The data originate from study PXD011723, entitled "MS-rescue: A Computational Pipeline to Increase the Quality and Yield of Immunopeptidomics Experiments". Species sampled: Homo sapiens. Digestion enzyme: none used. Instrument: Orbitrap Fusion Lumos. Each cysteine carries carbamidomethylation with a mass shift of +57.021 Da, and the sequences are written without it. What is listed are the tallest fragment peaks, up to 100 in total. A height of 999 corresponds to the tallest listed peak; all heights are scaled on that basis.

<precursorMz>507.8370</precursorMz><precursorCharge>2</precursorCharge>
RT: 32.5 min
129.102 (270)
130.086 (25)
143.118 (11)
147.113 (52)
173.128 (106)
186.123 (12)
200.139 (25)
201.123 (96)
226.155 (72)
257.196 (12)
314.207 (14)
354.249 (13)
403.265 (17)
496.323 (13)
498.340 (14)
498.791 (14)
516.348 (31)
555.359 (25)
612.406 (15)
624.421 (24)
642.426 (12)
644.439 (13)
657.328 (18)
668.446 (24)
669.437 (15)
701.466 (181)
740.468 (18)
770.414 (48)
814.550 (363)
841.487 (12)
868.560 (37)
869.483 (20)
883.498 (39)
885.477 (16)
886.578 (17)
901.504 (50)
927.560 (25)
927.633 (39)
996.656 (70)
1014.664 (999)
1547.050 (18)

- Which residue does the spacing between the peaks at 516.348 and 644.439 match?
  It works out to 128.091, which fits lysine (K) (residue mass 128.095).

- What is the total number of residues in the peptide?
  It contains 10 residues.

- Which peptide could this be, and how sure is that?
  SLLGKIGAKK
Estimated confidence: 99%
Could also be: none close

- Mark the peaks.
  [(129.102, "y1-H2O"), (130.086, "y1-NH3"), (147.113, "y1"), (173.128, "a2"), (201.123, "b2"), (257.196, "y2-H2O"), (314.207, "b3"), (403.265, "y4"), (516.348, "y5"), (612.406, "b6"), (644.439, "y6"), (701.466, "y7"), (740.468, "b8"), (814.550, "y8"), (868.560, "b9"), (927.633, "y9"), (1014.664, "parent")]